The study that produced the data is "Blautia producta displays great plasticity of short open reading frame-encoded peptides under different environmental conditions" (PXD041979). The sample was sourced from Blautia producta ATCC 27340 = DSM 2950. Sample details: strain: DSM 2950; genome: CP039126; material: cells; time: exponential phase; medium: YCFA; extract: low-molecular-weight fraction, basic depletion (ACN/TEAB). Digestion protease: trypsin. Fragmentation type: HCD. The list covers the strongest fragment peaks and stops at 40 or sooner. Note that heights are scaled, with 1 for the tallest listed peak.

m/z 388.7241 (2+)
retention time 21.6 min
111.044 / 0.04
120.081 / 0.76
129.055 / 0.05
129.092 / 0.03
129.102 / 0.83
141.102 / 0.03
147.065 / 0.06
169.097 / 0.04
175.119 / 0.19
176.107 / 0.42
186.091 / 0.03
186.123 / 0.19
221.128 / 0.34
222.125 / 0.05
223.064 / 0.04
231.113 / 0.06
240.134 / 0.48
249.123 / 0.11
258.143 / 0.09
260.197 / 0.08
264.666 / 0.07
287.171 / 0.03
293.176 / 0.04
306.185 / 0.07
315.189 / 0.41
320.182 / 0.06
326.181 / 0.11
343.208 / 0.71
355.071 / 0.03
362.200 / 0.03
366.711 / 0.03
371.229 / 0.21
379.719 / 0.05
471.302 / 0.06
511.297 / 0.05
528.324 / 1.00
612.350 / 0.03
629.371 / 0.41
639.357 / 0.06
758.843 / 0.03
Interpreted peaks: [(175.12, "y1"), (343.21, "y3"), (471.30, "y4"), (528.32, "y5"), (264.67, "y5^2+"), (629.37, "y6"), (315.19, "y6^2+"), (249.12, "b2"), (326.18, "y3-17"), (511.30, "y5-17"), (612.35, "y6-17"), (306.19, "y6-18^2+"), (231.11, "b2-18"), (221.13, "a2"), (379.72, "prec-18^2+"), (141.10, "internal PA-28"), (169.10, "internal PA"), (186.12, "internal GK"), (287.17, "internal TGK"), (120.08, "imm. F")]
Peptide: FTGKPAR (almost certain, 99%)
Molecular formula: C35H57N11O9
Precursor error: -0.5 ppm
Matched intensity: 64%
Cleavages seen: 5 of 6
Protein match: RidA family protein (GXM18_23070, A0ABX6JH86)
Residues: 95-101
Taxon: Blautia producta
Neutral mass: 775.434 Da